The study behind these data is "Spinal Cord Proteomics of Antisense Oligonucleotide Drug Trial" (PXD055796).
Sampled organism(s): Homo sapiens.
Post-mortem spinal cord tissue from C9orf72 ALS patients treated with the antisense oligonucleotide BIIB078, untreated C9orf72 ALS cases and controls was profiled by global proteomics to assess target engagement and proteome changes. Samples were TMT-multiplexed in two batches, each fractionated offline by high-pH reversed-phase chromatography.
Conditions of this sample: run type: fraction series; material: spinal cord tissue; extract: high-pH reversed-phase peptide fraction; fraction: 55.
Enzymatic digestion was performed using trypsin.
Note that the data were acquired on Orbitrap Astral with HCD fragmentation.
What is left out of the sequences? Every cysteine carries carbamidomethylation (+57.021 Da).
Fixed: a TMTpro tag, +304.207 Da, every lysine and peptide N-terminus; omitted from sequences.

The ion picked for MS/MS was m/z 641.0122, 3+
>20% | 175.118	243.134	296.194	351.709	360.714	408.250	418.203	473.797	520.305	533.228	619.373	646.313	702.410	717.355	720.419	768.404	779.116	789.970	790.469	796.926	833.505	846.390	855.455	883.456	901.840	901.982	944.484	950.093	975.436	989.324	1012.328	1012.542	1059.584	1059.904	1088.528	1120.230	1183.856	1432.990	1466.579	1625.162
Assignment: NTVTLLEEALDQDR, firm, 99%
Chemical formula: C75[13C]7H138N20[15N]2O30 | Share of listed intensity explained: 49% | Cleavages seen: 11 of 13 | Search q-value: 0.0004 | From protein: Arf-GAP with SH3 domain, ANK repeat and PH domain-containing protein 1 (ASAP1, Q9ULH1) | Residues: 55-68 | Taxon: Homo sapiens | Precursor neutral mass: 1920.015 Da
Fragment ions: 175.118 is y1; 243.134 is int. LE; 418.203 is y3; 520.305 is b2; 533.228 is y4; 619.373 is b3; 646.313 is y5; 702.410 is b4-H2O; 717.355 is y6; 720.419 is b4; 833.505 is b5; 846.390 is y7; 975.436 is y8; 1088.528 is y9